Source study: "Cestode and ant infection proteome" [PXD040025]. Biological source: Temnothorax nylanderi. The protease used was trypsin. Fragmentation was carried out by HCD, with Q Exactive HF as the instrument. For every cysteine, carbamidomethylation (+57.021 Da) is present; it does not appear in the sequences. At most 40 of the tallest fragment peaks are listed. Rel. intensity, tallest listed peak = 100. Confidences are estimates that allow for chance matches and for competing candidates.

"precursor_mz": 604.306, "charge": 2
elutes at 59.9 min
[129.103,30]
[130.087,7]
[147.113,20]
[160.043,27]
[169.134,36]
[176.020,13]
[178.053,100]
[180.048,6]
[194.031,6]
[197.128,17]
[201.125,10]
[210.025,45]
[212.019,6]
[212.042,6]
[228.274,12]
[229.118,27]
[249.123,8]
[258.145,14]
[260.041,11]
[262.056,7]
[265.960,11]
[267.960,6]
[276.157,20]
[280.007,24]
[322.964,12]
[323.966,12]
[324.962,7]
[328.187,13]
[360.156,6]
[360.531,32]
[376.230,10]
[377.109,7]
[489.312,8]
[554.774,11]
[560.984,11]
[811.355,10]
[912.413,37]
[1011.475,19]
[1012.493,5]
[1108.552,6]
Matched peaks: 147.113 = y(1) +K, 811.355 = y(6), 912.413 = y(7) +T, 1011.475 = y(8) +V, 1108.552 = y(9) +P, 554.774 = y(9)++, 197.128 = b(2) +VP, 129.103 = y(1)-H2O, 130.087 = y(1)-NH3, 169.134 = a(2)
Top hit: VPVTEEQFMK
Probability correct: 0.99
Molecular formula: C54H86N12O17S; Calculated monoisotopic mass: 1206.5955 Da; Matched intensity: 29%; Cleavages seen: 5 of 9; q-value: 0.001; Source protein: 6-phosphogluconolactonase (LOC112454532, A0A6J1PR63); Protein positions: 93-102; Residues the ladder does not order: E5-M9